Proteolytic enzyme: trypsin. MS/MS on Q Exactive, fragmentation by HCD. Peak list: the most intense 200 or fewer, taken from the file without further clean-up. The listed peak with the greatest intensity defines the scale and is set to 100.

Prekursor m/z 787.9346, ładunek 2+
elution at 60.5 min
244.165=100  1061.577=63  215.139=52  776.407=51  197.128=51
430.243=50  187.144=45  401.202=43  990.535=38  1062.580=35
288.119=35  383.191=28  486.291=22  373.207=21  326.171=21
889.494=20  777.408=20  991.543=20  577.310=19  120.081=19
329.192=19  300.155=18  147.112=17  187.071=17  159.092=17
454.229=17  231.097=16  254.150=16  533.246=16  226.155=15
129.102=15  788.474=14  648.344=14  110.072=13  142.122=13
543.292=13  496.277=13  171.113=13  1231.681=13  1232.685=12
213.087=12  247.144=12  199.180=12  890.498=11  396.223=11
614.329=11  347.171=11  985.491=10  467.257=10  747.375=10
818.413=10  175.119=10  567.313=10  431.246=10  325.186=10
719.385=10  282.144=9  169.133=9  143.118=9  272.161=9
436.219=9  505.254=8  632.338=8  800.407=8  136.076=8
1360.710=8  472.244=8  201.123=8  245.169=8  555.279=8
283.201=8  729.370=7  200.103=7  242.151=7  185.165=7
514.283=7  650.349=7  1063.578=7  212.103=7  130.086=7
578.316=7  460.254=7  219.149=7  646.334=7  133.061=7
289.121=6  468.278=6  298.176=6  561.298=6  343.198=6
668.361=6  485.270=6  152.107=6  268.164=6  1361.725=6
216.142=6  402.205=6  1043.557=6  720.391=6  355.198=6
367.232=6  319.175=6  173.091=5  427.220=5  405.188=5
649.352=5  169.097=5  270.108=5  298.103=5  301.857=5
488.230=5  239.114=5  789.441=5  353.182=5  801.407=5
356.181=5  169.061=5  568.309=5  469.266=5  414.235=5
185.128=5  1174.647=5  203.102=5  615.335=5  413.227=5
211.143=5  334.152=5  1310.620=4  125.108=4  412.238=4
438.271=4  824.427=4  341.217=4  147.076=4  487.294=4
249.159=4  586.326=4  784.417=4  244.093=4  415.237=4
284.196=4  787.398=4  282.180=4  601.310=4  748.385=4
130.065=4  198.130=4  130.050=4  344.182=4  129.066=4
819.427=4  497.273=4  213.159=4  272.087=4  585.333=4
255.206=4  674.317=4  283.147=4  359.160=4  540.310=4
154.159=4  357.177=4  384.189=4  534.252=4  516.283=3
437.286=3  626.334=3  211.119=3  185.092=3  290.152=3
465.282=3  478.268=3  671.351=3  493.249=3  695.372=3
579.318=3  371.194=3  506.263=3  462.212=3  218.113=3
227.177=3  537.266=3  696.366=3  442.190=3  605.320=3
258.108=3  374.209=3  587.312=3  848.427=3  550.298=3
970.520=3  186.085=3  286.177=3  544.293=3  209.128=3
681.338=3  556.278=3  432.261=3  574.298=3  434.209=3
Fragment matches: 147.112 [y1]; 244.165 [y2]; 430.243 [y3]; 577.310 [y4]; 648.344 [y5]; 719.385 [y6]; 776.407 [y7]; 889.494 [y8]; 990.535 [y9]; 1061.577 [y10]; 1231.681 [y12]; 1360.710 [y13]; 215.139 [b2]; 344.182 [b3]; 401.202 [b4]; 514.283 [b5]; 129.102 [y1-H2O]; 130.086 [y1-NH3]; 226.155 [y2-H2O]; 1043.557 [y10-H2O]; 197.128 [b2-H2O]; 326.171 [b3-H2O]; 383.191 [b4-H2O]; 496.277 [b5-H2O]; 567.313 [b6-H2O]; 668.361 [b7-H2O]; 187.144 [a2]; 373.207 [a4]; 486.291 [a5]; 129.066 [internal GA]; 143.118 [internal GI-CO]; 169.061 [internal EG-H2O]; 171.113 [internal GI]; 173.091 [internal AT]; 185.128 [internal IA]; 187.071 [internal EG]; 200.103 [internal GAA]; 203.102 [internal TE-CO]; 213.087 [internal TE-H2O]; 231.097 [internal TE]; 242.151 [internal GIA]; 254.150 [internal TLG-H2O]; 268.164 [internal IAT-H2O]; 270.108 [internal TEG-H2O]; 272.161 [internal TLG]; 282.144 [internal EGI-H2O]; 286.177 [internal IAT]; 288.119 [internal TEG]; 300.155 [internal EGI]; 334.152 [internal FW]; 343.198 [internal GIAT]; 347.171 [internal GAAF]; 371.194 [internal EGIA]; 405.188 [internal AFW]; 120.081 [imm. F]; 159.092 [imm. W]; 198.130 [b2-H2O isotope]; 216.142 [b2 isotope]; 245.169 [y2 isotope]; 283.147 [internal EGI-H2O isotope]; 289.121 [internal TEG isotope]; 374.209 [a4 isotope]; 402.205 [b4 isotope]; 431.246 [y3 isotope]; 487.294 [a5 isotope]; 578.316 [y4 isotope]; 579.318 [y4 2nd isotope]; 649.352 [y5 isotope]; 720.391 [y6 isotope]; 777.408 [y7 isotope]; 890.498 [y8 isotope]; 991.543 [y9 isotope]; 1062.580 [y10 isotope]; 1063.578 [y10 2nd isotope]; 1232.685 [y12 isotope]; 1361.725 [y13 isotope]
Rank 1: LTEGIATLGAAFWPK, 99%
Modifications: none
Molecular formula: C75H115N17O20
Explained intensity: 63%
Bonds covered: 13 of 14
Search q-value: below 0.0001
Neutral mass: 1573.855 Da
Order not shown by the fragments: L1-T2